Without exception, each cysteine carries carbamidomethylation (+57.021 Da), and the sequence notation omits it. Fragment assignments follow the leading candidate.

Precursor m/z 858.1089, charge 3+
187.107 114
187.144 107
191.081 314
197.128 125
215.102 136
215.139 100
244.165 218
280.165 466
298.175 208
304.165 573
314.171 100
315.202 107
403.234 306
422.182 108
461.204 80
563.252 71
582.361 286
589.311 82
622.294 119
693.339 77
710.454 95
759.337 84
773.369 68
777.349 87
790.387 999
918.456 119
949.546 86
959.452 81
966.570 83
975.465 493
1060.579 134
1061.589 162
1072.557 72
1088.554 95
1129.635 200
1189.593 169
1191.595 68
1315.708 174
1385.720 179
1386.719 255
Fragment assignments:
mz,ion
422.182,y(3) +SCR
622.294,y(5) +SI
693.339,y(6) +A
790.387,y(7) +P
918.456,y(8) +Q
975.465,y(9) +G
1088.554,y(10) +L
1189.593,y(11) +T
1385.720,y(13) +PV
215.102,b(2) +DV
314.171,b(3) +V
461.204,b(4) +M(+15.99)
777.349,b(7) +TQS
773.369,y(7)-NH3
759.337,b(7)-H2O
187.107,a(2)
187.144,internal-TL-CO
197.128,internal-PV
215.139,internal-TL
280.165,internal-SPL-H2O
298.175,internal-SPL
1386.719,y(13) 13C
Peptide candidates: {"DVVM(+15.99)TQSPLSLPVTLGQPASISCR": "very strong"}
Matched intensity: 58%; Stretches of unproven order: D1-V2, T5-S7, P8-L11, P12-V13, S20-I21, S22-R24

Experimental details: Source organism: Homo sapiens. Recorded for this sample: material: lung tissue; clinical group: lung squamous cell carcinoma tumor; method: label-free LC-MS/MS, Q Exactive, basic reversed-phase fractionation; fraction: bRPLC fraction 12. For these spectra the fragmentation method was HCD.